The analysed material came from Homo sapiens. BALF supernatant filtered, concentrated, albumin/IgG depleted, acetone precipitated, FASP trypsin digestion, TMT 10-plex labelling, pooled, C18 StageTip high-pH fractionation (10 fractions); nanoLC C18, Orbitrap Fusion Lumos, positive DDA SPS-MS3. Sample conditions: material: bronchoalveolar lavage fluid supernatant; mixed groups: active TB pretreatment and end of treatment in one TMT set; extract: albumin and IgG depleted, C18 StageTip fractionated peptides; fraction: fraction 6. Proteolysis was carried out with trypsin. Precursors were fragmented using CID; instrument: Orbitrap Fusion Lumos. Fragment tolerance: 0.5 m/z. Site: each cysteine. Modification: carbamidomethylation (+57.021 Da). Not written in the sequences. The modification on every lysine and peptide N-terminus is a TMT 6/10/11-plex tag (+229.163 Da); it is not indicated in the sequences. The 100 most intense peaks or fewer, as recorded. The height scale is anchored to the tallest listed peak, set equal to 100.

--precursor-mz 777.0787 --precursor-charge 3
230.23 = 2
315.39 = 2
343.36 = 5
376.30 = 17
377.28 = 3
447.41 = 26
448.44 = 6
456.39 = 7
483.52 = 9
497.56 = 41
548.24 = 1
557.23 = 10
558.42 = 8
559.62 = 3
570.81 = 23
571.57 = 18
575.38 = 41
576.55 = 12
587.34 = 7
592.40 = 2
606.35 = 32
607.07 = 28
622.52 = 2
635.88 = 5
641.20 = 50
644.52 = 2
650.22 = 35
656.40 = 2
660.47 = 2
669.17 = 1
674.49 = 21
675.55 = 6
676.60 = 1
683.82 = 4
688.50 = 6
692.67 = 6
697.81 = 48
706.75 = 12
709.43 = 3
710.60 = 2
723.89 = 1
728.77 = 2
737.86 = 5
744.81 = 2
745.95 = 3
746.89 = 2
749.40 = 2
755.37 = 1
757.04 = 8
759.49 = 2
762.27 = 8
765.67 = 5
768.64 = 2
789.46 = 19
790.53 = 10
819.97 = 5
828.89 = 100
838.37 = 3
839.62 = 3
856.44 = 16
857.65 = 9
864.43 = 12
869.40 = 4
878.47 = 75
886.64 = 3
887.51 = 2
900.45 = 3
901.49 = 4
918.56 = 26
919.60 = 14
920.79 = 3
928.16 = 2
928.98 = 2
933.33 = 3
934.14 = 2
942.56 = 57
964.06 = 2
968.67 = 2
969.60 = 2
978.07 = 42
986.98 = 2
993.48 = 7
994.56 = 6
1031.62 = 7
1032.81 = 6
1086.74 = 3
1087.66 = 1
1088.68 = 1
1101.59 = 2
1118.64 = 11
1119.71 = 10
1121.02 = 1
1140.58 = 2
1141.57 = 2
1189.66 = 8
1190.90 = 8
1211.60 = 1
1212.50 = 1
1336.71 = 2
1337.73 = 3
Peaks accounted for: 376.30 -> y_1+; 447.41 -> y_2+; 575.38 -> y_3+; 674.49 -> y_4+; 789.46 -> y_5+; 918.56 -> y_6+; 1031.62 -> y_7+; 1118.64 -> y_8+; 1189.66 -> y_9+; 1336.71 -> y_10+; 709.43 -> b_4+; 856.44 -> b_5+; 993.48 -> b_6+; 497.56 -> b_6++; 570.81 -> b_7++; 1211.60 -> b_8+; 606.35 -> b_8++; 650.22 -> b_9++; 706.75 -> b_10++; 828.89 -> b_12++; 900.45 -> y_6-H2O+; 901.49 -> y_6-NH3+; 1101.59 -> y_8-NH3+; 838.37 -> b_5-H2O+; 377.28 -> y_1+ isotope; 448.44 -> y_2+ isotope; 576.55 -> y_3+ isotope; 675.55 -> y_4+ isotope; 710.60 -> b_4+ isotope; 790.53 -> y_5+ isotope; 919.60 -> y_6+ isotope; 1119.71 -> y_8+ isotope
Putative peptide: QYTSFHFASLEDVQAK (very high, 99%)
Mods: only the fixed ones
Molecular formula: C101[13C]8H163N23[15N]2O31
Theoretical neutral mass: 2328.2156 Da
Share of listed intensity explained: 49%
Backbone bonds with an ion: 12 of 15
Source protein: Serpin B3 (SERPINB3, P29508)
Measured neutral mass: 2328.214 Da
Stretches of unproven order: Q1-S4